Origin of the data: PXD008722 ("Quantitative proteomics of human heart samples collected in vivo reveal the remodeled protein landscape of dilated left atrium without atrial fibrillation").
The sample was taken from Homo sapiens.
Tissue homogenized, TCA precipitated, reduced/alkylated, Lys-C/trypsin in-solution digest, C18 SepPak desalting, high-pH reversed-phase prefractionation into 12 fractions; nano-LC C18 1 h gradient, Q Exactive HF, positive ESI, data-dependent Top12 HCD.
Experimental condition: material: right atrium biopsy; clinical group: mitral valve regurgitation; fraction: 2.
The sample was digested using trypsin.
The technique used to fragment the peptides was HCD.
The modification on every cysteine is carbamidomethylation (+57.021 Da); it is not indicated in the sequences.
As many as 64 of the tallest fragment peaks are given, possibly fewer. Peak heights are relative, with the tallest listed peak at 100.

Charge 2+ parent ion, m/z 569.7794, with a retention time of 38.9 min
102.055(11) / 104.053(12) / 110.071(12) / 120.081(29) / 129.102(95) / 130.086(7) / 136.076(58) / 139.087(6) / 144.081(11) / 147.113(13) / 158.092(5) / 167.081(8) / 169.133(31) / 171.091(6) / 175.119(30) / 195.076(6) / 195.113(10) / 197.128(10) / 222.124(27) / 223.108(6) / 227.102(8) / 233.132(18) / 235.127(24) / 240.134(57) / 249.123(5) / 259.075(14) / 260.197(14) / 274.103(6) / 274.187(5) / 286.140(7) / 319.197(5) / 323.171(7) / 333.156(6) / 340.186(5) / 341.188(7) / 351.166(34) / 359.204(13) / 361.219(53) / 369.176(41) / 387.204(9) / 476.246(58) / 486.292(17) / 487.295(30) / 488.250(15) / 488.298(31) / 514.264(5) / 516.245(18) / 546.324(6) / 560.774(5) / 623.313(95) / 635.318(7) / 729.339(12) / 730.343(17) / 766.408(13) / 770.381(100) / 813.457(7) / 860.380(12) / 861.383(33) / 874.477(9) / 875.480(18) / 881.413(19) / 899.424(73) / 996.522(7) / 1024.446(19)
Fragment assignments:
| m/z | ion |
|---|---|
| 175.119 | y1 +R |
| 274.187 | y2 +V |
| 361.219 | y3 +S |
| 476.246 | y4 +D |
| 623.313 | y5 +F |
| 770.381 | y6 +F |
| 899.424 | y7 +E |
| 514.264 | y8^2 +K |
| 240.134 | b2 +[Gln->pyro-Glu]-QK |
| 369.176 | b3 +E |
| 516.245 | b4 +F |
| 158.092 | y1-NH3 |
| 881.413 | y7-H2O |
| 222.124 | b2-H2O |
| 223.108 | b2-NH3 |
| 351.166 | b3-H2O |
| 488.250 | a4 |
| 560.774 | prec-H2O^2 |
| 102.055 | imm(E) |
| 120.081 | imm(F) |
Rank 1: [Gln->pyro-Glu]-QKEFFDSVR [high]
Modifications: cyclisation to pyroglutamate on the N-terminus | Molecular formula: C52H75N13O16 | Calculated monoisotopic mass: 1137.5455 Da | Mass error: -1.1 ppm | Matched intensity: 50% | Cleavages seen: 8 of 8 | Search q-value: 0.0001 | Protein: Isoform 4 of Leucine-rich repeat flightless-interacting protein 1 (LRRFIP1, Q32MZ4-4) | Species: Homo sapiens | Order not fixed by the main ion series: none